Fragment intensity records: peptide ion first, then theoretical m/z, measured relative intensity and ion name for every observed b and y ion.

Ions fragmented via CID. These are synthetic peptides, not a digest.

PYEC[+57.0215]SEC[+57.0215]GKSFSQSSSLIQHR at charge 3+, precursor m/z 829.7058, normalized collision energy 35
(390.166 : 21) b3
(420.738 : 14) y7^2+
(440.236 : 21) y3
(464.254 : 7) y8^2+
(528.283 : 7) y9^2+
(550.197 : 14) b4
(553.320 : 43) y4
(571.799 : 50) y10^2+
(599.729 : 14) b10^2+
(637.229 : 14) b5
(645.333 : 14) y11^2+
(666.405 : 36) y5
(673.263 : 21) b11^2+
(688.849 : 29) y12^2+
(716.779 : 14) b12^2+
(752.897 : 21) y13^2+
(753.437 : 43) y6
(766.271 : 64) b6
(780.808 : 29) b13^2+
(781.408 : 29) y14^2+
(840.469 : 43) y7
(861.423 : 29) y15^2+
(911.356 : 7) b16^2+
(926.302 : 50) b7
(927.501 : 71) y8
(967.898 : 14) b17^2+
(969.460 : 36) y17^2+
(983.323 : 14) b8
(1024.440 : 36) b18^2+
(1049.476 : 79) y18^2+
(1055.559 : 21) y9
(1088.470 : 14) b19^2+
(1111.418 : 7) b9
(1113.997 : 100) y19^2+
(1142.591 : 29) y10
(1156.999 : 21) b20^2+
(1195.529 : 36) y20^2+
(1289.660 : 57) y11
(1345.519 : 7) b11
(1376.692 : 7) y12

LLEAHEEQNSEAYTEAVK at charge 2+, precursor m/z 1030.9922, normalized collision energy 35
(317.218 : 6) y3
(356.218 : 3) b3
(427.255 : 1) b4
(446.261 : 9) y4
(547.309 : 22) y5
(564.314 : 25) b5
(576.270 : 1) b10^2+
(620.296 : 3) y11^2+
(640.791 : 3) b11^2+
(676.310 : 8) b12^2+
(693.357 : 44) b6
(710.372 : 26) y6
(749.339 : 4) y13^2+
(757.842 : 3) b13^2+
(781.409 : 34) y7
(808.365 : 10) b14^2+
(817.868 : 100) y14^2+
(822.399 : 38) b7
(853.387 : 82) y15^2+
(872.887 : 6) b15^2+
(908.405 : 33) b16^2+
(910.452 : 16) y8
(917.908 : 40) y16^2+
(950.458 : 33) b8
(957.939 : 7) b17^2+
(974.450 : 13) y17^2+
(997.484 : 33) y9
(1064.501 : 22) b9
(1111.527 : 45) y10
(1151.533 : 11) b10
(1239.585 : 34) y11
(1280.575 : 28) b11
(1351.612 : 51) b12
(1368.628 : 87) y12
(1497.670 : 89) y13
(1514.676 : 39) b13
(1615.724 : 8) b14
(1634.729 : 21) y14
(1705.766 : 6) y15
(1744.766 : 16) b15
(1815.803 : 13) b16
(1834.809 : 2) y16
(1914.872 : 10) b17

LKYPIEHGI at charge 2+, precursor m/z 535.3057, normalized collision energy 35
(242.186 : 21) b2
(308.197 : 1) b5^2+
(405.250 : 24) b3
(441.248 : 3) b7^2+
(469.758 : 67) b8^2+
(478.764 : 27) y8^2+
(502.302 : 9) b4
(568.309 : 2) y5
(665.362 : 44) y6
(828.425 : 100) y7
(938.509 : 8) b8
(956.520 : 2) y8

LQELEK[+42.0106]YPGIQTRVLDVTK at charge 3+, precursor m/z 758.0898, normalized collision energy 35
(242.150 : 5) b2
(347.229 : 5) y3
(371.193 : 6) b3
(484.277 : 3) b4
(530.311 : 2) y9^2+
(613.319 : 2) b5
(615.364 : 2) y11^2+
(663.891 : 36) y12^2+
(671.356 : 1) b11^2+
(745.422 : 27) y13^2+
(783.425 : 3) b6
(830.509 : 25) y7
(894.996 : 35) y15^2+
(946.488 : 6) b7
(951.538 : 38) y16^2+
(963.520 : 6) b16^2+
(1016.060 : 100) y17^2+

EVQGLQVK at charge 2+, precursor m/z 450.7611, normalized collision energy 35
(147.113 : 4) y1
(229.118 : 5) b2
(246.181 : 12) y2
(336.706 : 18) y6^2+
(357.177 : 7) b3
(374.240 : 100) y3
(386.240 : 1) y7^2+
(414.198 : 1) b4
(487.324 : 5) y4
(527.282 : 3) b5
(544.345 : 51) y5
(655.341 : 4) b6
(672.404 : 16) y6
(754.409 : 3) b7

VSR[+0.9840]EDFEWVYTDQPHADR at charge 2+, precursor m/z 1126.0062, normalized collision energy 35
(361.183 : 3) y3
(473.235 : 1) b4
(498.242 : 4) y4
(588.262 : 2) b5
(595.295 : 44) y5
(601.283 : 1) y10^2+
(707.320 : 11) b11^2+
(723.353 : 45) y6
(735.331 : 1) b6
(828.862 : 3) b13^2+
(832.379 : 3) y13^2+
(838.380 : 17) y7
(864.373 : 5) b7
(889.892 : 3) y14^2+
(939.428 : 43) y8
(945.918 : 2) b15^2+
(954.413 : 18) y15^2+
(1032.956 : 11) y16^2+
(1050.453 : 6) b8
(1076.472 : 2) y17^2+
(1102.491 : 100) y9
(1149.521 : 8) b9
(1201.560 : 37) y10
(1312.584 : 7) b10
(1387.639 : 36) y11
(1413.632 : 1) b11
(1516.682 : 13) y12
(1528.659 : 12) b12
(1656.718 : 6) b13
(1663.750 : 11) y13
(1778.777 : 3) y14
(1890.829 : 3) b15
(1907.819 : 4) y15
(1961.866 : 2) b16

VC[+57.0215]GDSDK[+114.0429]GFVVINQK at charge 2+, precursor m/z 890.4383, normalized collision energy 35
(260.106 : 3) b2
(275.171 : 4) y2
(317.128 : 2) b3
(389.214 : 47) y3
(432.155 : 11) b4
(438.679 : 2) b7^2+
(452.766 : 2) y8^2+
(467.190 : 2) b8^2+
(502.298 : 74) y4
(519.187 : 4) b5
(540.724 : 2) b9^2+
(573.835 : 6) y9^2+
(590.259 : 1) b10^2+
(601.367 : 100) y5
(631.349 : 5) y10^2+
(634.214 : 19) b6
(639.793 : 2) b11^2+
(674.865 : 11) y11^2+
(696.335 : 4) b12^2+
(700.435 : 50) y6
(732.378 : 5) y12^2+
(753.356 : 4) b13^2+
(760.889 : 34) y13^2+
(817.386 : 17) b14^2+
(840.904 : 44) y14^2+
(847.504 : 31) y7
(876.352 : 30) b7
(904.525 : 57) y8
(933.373 : 13) b8
(1080.442 : 37) b9
(1146.663 : 44) y9
(1179.510 : 68) b10
(1261.690 : 19) y10
(1278.578 : 65) b11
(1348.722 : 26) y11
(1391.662 : 59) b12
(1463.749 : 4) y12
(1505.705 : 9) b13
(1520.770 : 20) y13
(1633.764 : 7) b14

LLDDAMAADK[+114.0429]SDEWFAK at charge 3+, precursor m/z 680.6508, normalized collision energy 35
(227.175 : 5) b2
(342.202 : 2) b3
(365.218 : 2) y3
(457.229 : 2) b4
(528.266 : 3) b5
(551.298 : 7) y4
(562.772 : 4) y8^2+
(579.777 : 2) b10^2+
(620.286 : 6) y9^2+
(623.293 : 2) b11^2+
(655.804 : 5) y10^2+
(659.307 : 6) b6
(691.323 : 5) y11^2+
(730.344 : 2) b7
(745.327 : 1) b13^2+
(756.843 : 8) y12^2+
(792.362 : 7) y13^2+
(795.367 : 3) y6
(801.381 : 2) b8
(838.367 : 1) b14^2+
(849.875 : 7) y14^2+
(882.399 : 10) y7
(907.388 : 100) y15^2+
(916.408 : 2) b9
(947.420 : 2) b16^2+
(963.931 : 15) y16^2+

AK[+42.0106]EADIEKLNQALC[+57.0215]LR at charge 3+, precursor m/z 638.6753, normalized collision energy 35
(224.620 : 2) y3^2+
(242.150 : 3) b2
(279.132 : 1) b5^2+
(281.163 : 2) y4^2+
(288.203 : 12) y2
(316.681 : 2) y5^2+
(371.193 : 8) b3
(380.710 : 5) y6^2+
(400.195 : 7) b7^2+
(437.732 : 11) y7^2+
(442.230 : 3) b4
(448.234 : 65) y3
(464.243 : 17) b8^2+
(494.274 : 11) y8^2+
(520.785 : 17) b9^2+
(557.257 : 22) b5
(558.321 : 4) y9^2+
(561.318 : 91) y4
(577.806 : 25) b10^2+
(622.843 : 7) y10^2+
(632.355 : 84) y5
(670.341 : 3) b6
(677.354 : 52) b12^2+
(679.385 : 2) y11^2+
(733.896 : 34) b13^2+
(736.898 : 2) y12^2+
(760.413 : 36) y6
(772.417 : 6) y13^2+
(799.383 : 6) b7
(813.911 : 17) b14^2+
(836.938 : 100) y14^2+
(870.453 : 16) b15^2+
(874.456 : 38) y7
(921.991 : 1) y15^2+
(927.478 : 21) b8
(987.540 : 9) y8
(1040.562 : 17) b9
(1154.605 : 8) b10
(1353.701 : 2) b12

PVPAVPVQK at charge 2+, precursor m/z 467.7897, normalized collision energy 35
(197.128 : 20) b2
(369.729 : 100) y7^2+
(570.361 : 2) y5
(738.451 : 72) y7

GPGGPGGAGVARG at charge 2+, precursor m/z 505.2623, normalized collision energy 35
(155.081 : 4) b2
(212.103 : 9) b3
(232.140 : 3) y2
(269.124 : 32) b4
(303.178 : 12) y3
(322.677 : 1) y8^2+
(366.177 : 10) b5
(371.204 : 47) y9^2+
(399.714 : 32) y10^2+
(402.246 : 6) y4
(423.199 : 17) b6
(428.225 : 20) y11^2+
(459.267 : 44) y5
(467.746 : 43) b12^2+
(476.752 : 42) y12^2+
(480.220 : 23) b7
(530.305 : 16) y6
(551.257 : 7) b8
(587.326 : 26) y7
(608.279 : 4) b9
(644.347 : 29) y8
(707.347 : 6) b10
(741.400 : 100) y9
(778.384 : 2) b11
(798.422 : 20) y10
(855.443 : 36) y11

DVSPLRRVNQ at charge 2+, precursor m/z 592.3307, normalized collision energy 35
(412.741 : 2) b7^2+
(441.767 : 3) y7^2+
(462.275 : 4) b8^2+
(485.283 : 4) y8^2+
(512.271 : 4) b5
(516.289 : 2) y4
(519.296 : 15) b9^2+
(534.817 : 100) y9^2+
(668.373 : 1) b6

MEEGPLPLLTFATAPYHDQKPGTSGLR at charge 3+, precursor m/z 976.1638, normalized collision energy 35
(390.133 : 2) b3
(447.154 : 2) b4
(472.270 : 2) y9^2+
(657.291 : 6) b6
(687.378 : 6) y7
(728.371 : 12) y13^2+
(763.889 : 6) y14^2+
(814.413 : 7) y15^2+
(815.473 : 3) y8
(849.932 : 4) y16^2+
(867.428 : 3) b8
(923.466 : 9) y17^2+
(943.532 : 7) y9
(1030.532 : 16) y19^2+
(1058.559 : 2) y10
(1081.560 : 2) b10
(1087.074 : 2) y20^2+
(1120.556 : 1) b20^2+
(1135.600 : 100) y21^2+
(1192.142 : 4) y22^2+
(1240.668 : 43) y23^2+
(1269.179 : 38) y24^2+
(1333.700 : 34) y25^2+
(1398.222 : 4) y26^2+
(1400.713 : 1) b13
(1455.734 : 2) y13
(1471.750 : 2) b14